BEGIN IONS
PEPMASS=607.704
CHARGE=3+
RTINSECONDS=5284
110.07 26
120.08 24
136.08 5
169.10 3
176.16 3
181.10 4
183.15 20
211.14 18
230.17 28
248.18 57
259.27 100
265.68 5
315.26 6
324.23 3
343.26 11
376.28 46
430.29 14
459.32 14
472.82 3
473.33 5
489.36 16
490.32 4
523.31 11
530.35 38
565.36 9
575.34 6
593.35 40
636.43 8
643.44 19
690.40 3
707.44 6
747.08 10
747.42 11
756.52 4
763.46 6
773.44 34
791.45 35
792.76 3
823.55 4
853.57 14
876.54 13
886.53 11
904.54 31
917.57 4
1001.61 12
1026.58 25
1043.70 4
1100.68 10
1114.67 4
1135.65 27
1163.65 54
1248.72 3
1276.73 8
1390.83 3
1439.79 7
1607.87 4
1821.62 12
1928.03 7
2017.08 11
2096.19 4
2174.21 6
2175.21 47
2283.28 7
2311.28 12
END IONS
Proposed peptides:
1. [TMT6plex]-ISYPTLPLIAM[Oxidation]K[TMT6plex] | 99%
PTMs: a TMT 6/10/11-plex tag on the N-terminus, oxidation on M11 and a TMT 6/10/11-plex tag on K12
Formula: C80[13C]8H147N15[15N]2O21S
Cleavages seen: 9 of 11
From protein: ATP-dependent helicase/nuclease subunit A (addA, P23478)
Observed mass: 1820.090 Da
Assigned peaks: 376.28 y1; 523.31 y2; 707.44 y4; 917.57 y6; 343.26 b1; 430.29 b2; 593.35 b3; 690.40 b4; 791.45 b5; 904.54 b6; 1114.67 b8; 459.32 y2-64; 530.35 y3-64; 643.44 y4-64; 756.52 y5-64; 853.57 y6-64; 575.34 b3-18; 773.44 b5-18; 886.53 b6-18; 315.26 a1; 565.36 a3; 763.46 a5; 876.54 a6; 324.23 int LPL; 136.08 Imm-Y; 230.17 tag ion

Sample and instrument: Biological source: Bacillus subtilis PY79. Conditions of this sample: strain: PY79; material: mature spores; extract: high pH reversed-phase peptide fraction; fraction: 8. The protein sample was treated with trypsin for digestion. MS used: Orbitrap Fusion.